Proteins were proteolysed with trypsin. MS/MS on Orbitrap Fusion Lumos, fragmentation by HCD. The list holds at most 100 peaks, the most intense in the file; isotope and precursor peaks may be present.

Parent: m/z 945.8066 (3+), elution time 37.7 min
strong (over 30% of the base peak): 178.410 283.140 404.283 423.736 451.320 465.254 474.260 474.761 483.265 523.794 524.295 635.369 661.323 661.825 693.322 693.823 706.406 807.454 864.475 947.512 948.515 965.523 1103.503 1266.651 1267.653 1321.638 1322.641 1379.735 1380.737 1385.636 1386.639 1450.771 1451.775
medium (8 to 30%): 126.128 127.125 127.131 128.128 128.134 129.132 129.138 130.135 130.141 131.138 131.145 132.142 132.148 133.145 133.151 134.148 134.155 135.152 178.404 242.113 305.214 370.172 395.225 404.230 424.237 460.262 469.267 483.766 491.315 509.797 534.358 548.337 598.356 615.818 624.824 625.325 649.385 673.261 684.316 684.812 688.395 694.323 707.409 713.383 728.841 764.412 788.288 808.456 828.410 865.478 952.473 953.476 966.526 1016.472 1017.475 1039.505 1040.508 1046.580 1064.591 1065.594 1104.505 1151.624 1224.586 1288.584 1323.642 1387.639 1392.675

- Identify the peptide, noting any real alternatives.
  [TMTpro]-VSGSATGTVSDLAPGQSGMDDM[Oxidation]K[TMTpro] - 98%

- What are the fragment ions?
  y10++ at 693.322 | y10+ at 1385.636 | y10-CH4SO+ at 1321.638 | b11+ at 1266.651 | b5+ at 706.406 | b8-H2O+ at 947.512 | y10++ iso1 at 693.823 | y10+ iso1 at 1386.639 | y10-CH4SO+ iso1 at 1322.641 | b8+ at 965.523 | b6+ at 807.454 | b11+ iso1 at 1267.653 | y10-CH4SO++ at 661.323 | b1+ at 404.283 | b13+ at 1450.771 | b12+ at 1379.735 | y1+ at 451.320 | b13+ iso1 at 1451.775 | int(PGQ) at 283.140 | y7+ at 1103.503 | y10-CH4SO++ iso1 at 661.825 | b7+ at 864.475 | b4+ at 635.369 | b12+ iso1 at 1380.737 | b8-H2O+ iso1 at 948.515 | b9+ at 1064.591 | y7-CH4SO+ at 1039.505 | y6+ at 1016.472 | y6-CH4SO+ at 952.473 | b8+ iso1 at 966.526 | y2+ at 598.356 | y3+ at 713.383 | y4+ at 828.410 | y2-CH4SO+ at 534.358 | b6+ iso1 at 808.456 | tag reporter at 132.148 | b5+ iso1 at 707.409 | tag reporter at 133.145 | tag reporter at 129.138 | tag reporter at 131.145 | tag reporter at 128.134 | tag reporter at 129.132 | tag reporter at 130.135 | tag reporter at 130.141 | y3-CH4SO+ at 649.385 | tag reporter at 133.151 | y7+ iso1 at 1104.505 | tag reporter at 132.142 | y4-CH4SO+ at 764.412 | tag reporter at 128.128 | y10++ iso2 at 694.323 | tag reporter at 127.131 | tag reporter at 135.152 | b9-H2O+ at 1046.580 | tag reporter at 134.155 | y10+ iso2 at 1387.639 | tag reporter at 134.148 | tag reporter at 126.128 | tag reporter at 127.125 | tag reporter at 131.138 | int(PGQS) at 370.172 | y7-CH4SO+ iso1 at 1040.508 | b7+ iso1 at 865.478 | b9+ iso1 at 1065.594 | y10-NH3++ at 684.812 | y10-CH4SO+ iso2 at 1323.642 | b5-H2O+ at 688.395 | y6+ iso1 at 1017.475 | y11++ at 728.841 | b2+ at 491.315 | y6-CH4SO+ iso1 at 953.476 | y9+ at 1288.584 | b3+ at 548.337 | y10-H2O++ at 684.316 | y9-CH4SO+ at 1224.586 | y11-CH4SO+ at 1392.675 | b10+ at 1151.624 | cleaved tag at 305.214

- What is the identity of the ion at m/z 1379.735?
  m/z 1379.735, ion b12+, the first 12 residues (VSGSATGTVSDL), charge 1+.

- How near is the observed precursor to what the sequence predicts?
  The m/z should be 945.8047 in theory, so the error is +2.0 ppm.